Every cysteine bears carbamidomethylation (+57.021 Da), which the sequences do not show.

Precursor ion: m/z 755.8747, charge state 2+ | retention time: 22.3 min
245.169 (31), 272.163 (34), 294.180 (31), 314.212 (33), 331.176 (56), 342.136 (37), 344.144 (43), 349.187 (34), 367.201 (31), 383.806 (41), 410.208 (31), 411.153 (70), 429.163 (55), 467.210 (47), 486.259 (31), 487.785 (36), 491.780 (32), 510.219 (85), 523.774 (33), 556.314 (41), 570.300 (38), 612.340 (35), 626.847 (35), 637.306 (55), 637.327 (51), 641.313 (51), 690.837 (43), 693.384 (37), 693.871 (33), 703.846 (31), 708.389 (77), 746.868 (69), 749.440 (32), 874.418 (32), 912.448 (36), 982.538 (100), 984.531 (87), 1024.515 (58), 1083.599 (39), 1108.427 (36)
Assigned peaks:
294.180: y2+ +FK
637.327: y5+ +LDD
272.163: b3+ +LAS
874.418: b8+
746.868: p-H2O++
Call: LASESLCLLDDFK (90%)
PTMs: only the fixed ones; Calculated mass: 1509.7385 Da; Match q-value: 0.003; Residues whose order the peaks leave open: L1-S3, E4-L8, L9-D11, F12-K13

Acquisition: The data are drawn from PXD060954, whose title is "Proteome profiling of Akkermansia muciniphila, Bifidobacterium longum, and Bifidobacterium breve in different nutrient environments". Sample species: Akkermansia muciniphila ATCC BAA-835. Conditions of this sample: strain: ATCC BAA-835; treatment: monoculture; medium: BHI base medium; material: cell pellet; time: 24 h. Cleaved with trypsin. Instrument = timsTOF Pro.